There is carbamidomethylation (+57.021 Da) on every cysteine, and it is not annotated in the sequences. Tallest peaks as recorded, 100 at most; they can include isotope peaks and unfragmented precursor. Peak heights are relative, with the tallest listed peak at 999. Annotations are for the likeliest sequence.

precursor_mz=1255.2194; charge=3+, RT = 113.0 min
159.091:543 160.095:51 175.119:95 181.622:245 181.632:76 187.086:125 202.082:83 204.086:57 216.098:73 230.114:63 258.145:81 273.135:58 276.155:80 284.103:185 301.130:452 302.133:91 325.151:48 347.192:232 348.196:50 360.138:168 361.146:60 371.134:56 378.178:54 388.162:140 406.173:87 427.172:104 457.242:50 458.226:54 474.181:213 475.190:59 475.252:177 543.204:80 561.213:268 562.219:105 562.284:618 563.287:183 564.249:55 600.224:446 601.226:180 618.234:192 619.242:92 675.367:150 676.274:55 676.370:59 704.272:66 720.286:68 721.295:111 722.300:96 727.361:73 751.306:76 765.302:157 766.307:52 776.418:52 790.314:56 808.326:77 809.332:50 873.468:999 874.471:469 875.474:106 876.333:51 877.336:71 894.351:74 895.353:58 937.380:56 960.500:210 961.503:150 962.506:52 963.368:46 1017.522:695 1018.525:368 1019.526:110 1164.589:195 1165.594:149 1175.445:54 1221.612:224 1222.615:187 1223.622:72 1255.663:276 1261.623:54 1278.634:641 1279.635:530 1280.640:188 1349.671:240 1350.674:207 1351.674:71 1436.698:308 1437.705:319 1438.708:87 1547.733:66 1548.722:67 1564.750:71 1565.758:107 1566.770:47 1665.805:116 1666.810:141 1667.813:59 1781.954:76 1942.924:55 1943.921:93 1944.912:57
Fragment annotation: 276.155 y2, 347.192 y3, 475.252 y4, 562.284 y5, 675.367 y6, 776.418 y7, 873.468 y8, 960.500 y9, 1017.522 y10, 1164.589 y11, 1221.612 y12, 1278.634 y13, 1349.671 y14, 1436.698 y15, 1564.750 y16, 1665.805 y17, 1942.924 y20, 360.138 b2, 474.181 b3, 561.213 b4, 618.234 b5, 765.302 b6, 894.351 b7, 258.145 y2-H2O, 457.242 y4-H2O, 458.226 y4-NH3, 273.135 y5-NH3(2+), 1547.733 y16-NH3, 543.204 b4-H2O, 600.224 b5-H2O, 876.333 b7-H2O, 963.368 b8-H2O, 202.082 NS internal, 216.098 QS internal, 230.114 TQ internal, 301.130 WN internal, 388.162 WNS internal, 406.173 NSGF internal, 159.091 imm(W), 160.095 imm(W) 13C, 302.133 WN internal 13C, 348.196 y3 13C, 562.219 b4 13C, 563.287 y5 13C, 601.226 b5-H2O 13C, 619.242 b5 13C, 676.370 y6 13C, 766.307 b6 13C, 874.471 y8 13C, 875.474 y8 13C2, 895.353 b7 13C, 961.503 y9 13C, 962.506 y9 13C2, 1018.525 y10 13C, 1019.526 y10 13C2, 1165.594 y11 13C, 1222.615 y12 13C, 1223.622 y12 13C2, 1279.635 y13 13C, 1280.640 y13 13C2, 1350.674 y14 13C, 1351.674 y14 13C2, 1437.705 y15 13C, 1438.708 y15 13C2, 1565.758 y16 13C, 1566.770 y16 13C2, 1666.810 y17 13C, 1667.813 y17 13C2, 1943.921 y20 13C, 1944.912 y20 13C2
Putative peptide: [+42.0106]-MWNSGFESFGGGSSYGGAGGYTQSAGGFGSPTLSQAEK - 99%
Formula: C164H231N43O58S
Calculated monoisotopic mass: 3762.6169 Da
Mass error: +5.2 ppm
Explained intensity: 83%
From protein: Replication protein A 32 kDa subunit (Rpa2, A0A8C2LPI9)
Organism: Cricetulus griseus
Neutral mass: 3762.636 Da
Residues the ladder does not order: M1-W2, S8-A18, G19-Y21, E37-K38

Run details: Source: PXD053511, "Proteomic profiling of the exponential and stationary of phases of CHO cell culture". Sample source (organism): Cricetulus griseus. Recorded for this sample: strain: CHO-K1GS (non-antibody producing); material: cell pellet; medium: CD FortiCHO with 4 mM L-glutamine; treatment: cycloheximide before harvest; dose: 100 µg/ml for 5 min; time: 96 h (exponential phase). The peptides come from proteins digested with trypsin. How were the spectra acquired? On Orbitrap Eclipse, using HCD.